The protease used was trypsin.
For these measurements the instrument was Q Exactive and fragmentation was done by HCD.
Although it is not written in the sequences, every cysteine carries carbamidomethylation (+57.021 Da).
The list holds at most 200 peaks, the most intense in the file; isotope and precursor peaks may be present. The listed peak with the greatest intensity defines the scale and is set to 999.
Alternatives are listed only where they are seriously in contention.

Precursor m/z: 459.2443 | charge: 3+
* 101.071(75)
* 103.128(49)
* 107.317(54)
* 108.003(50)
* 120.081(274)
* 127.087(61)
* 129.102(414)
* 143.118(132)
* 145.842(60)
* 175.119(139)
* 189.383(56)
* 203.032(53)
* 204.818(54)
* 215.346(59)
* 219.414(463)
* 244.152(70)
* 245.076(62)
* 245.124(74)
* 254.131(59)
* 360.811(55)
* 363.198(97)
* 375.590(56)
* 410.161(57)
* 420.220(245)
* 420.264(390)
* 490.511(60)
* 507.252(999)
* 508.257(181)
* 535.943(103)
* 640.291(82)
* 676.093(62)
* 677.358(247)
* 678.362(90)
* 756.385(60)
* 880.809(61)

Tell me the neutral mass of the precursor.
Neutral mass: 1374.711 Da; formula: (m/z − 1.00728) × 3.

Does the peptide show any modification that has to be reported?
No modifications to list.

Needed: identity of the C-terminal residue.
The residue is arginine (R).

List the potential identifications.
VKDEVQGISGSTR (almost certain)

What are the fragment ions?
y5 507.252 | y7 677.358 | y4 420.220 | y5 M+1 508.257 | y1 175.119 | y3 363.198 | y7 M+1 678.362 | immonium Q 101.071 | y5-18^2 245.124 | b7 756.385 | y5^2 254.131

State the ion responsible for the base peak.
The ion y5 gives the peak at m/z 507.252; it corresponds to the last 5 residues (SGSTR), charge 1+.